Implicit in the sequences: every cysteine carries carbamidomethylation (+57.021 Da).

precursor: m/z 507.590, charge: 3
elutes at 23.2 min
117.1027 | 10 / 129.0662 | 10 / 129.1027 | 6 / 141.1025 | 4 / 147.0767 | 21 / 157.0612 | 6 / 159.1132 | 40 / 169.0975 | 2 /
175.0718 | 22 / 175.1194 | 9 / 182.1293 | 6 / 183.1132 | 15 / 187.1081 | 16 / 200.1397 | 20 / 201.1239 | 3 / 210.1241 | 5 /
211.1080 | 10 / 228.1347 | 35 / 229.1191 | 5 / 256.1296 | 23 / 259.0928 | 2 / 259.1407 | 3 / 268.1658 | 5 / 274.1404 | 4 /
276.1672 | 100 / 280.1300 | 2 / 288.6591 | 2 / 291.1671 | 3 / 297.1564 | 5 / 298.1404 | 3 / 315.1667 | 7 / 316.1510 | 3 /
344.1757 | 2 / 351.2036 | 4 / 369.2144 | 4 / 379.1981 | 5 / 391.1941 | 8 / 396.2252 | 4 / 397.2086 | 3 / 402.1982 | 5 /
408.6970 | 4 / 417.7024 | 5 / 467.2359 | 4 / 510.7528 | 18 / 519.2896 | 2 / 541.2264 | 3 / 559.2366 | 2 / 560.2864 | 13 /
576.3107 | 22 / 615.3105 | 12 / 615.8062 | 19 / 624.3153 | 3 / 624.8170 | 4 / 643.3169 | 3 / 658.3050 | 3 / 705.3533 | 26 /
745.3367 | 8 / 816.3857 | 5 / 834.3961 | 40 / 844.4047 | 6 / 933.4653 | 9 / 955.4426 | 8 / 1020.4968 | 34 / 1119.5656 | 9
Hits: {"SSVQVSVEEGKDTR": "high"}
Modifications: none | Chemical formula: C61H105N19O26 | Protein's organism: Dicentrarchus labrax | Neutral mass: 1519.748 Da | Order not fixed by the main ion series: none
Peak labels:
ion	m/z
a2	147.0767
b2-18	157.0612
SV-28 internal	159.1132
SV-18 internal	169.0975
b2	175.0718
y1	175.1194
SV internal	187.1081
VQ-28 internal	200.1397
VE-28 internal	201.1239
VE-18 internal	211.1080
VQ internal	228.1347
VE internal	229.1191
b3-18	256.1296
EE internal	259.0928
y2-17	259.1407
b3	274.1404
y2	276.1672
y5^2+	288.6591
SVQ-18 internal	297.1564
SVE-18 internal	298.1404
SVQ internal	315.1667
SVE internal	316.1510
y6-18^2+	344.1757
y3	391.1941
b4	402.1982
y7-18^2+	408.6970
y7^2+	417.7024
y8^2+	467.2359
y9^2+	510.7528
y4	519.2896
y10^2+	560.2864
y5	576.3107
y11-18^2+	615.3105
y11-17^2+	615.8062
y11^2+	624.3153
y11^2+ 13C	624.8170
y6	705.3533
y7-18	816.3857
y7	834.3961
y8	933.4653
y9	1020.4968
y10	1119.5656

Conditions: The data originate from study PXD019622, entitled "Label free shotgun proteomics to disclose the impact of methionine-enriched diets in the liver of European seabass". Taxon: Dicentrarchus labrax. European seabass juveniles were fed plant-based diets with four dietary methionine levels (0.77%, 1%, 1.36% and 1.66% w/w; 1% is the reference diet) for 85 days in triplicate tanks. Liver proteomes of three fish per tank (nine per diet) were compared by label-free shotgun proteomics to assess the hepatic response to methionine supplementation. Digestion: trypsin. Spectra were acquired on Q Exactive.